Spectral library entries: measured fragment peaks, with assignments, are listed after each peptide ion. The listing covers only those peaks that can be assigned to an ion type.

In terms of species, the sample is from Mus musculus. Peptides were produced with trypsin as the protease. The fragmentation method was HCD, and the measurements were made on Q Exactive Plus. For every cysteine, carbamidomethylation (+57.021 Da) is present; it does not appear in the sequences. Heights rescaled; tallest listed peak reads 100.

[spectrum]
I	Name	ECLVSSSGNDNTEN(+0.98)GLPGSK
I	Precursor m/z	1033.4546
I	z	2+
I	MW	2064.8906
#m/z | Intensity | annotation
147.112 | 5 | y1
272.069 | 31 | b2-H2O
290.080 | 44 | b2
385.153 | 37 | b3-H2O
388.218 | 100 | y4
403.163 | 39 | b3
501.304 | 9 | y5
502.235 | 4 | b4
558.323 | 36 | y6
673.351 | 33 | y7
1017.483 | 12 | y10
1246.551 | 4 | y12
1303.575 | 17 | y13
1390.610 | 11 | y14
1477.635 | 15 | y15
1564.671 | 38 | y16
1663.736 | 9 | y17
How sure: 99%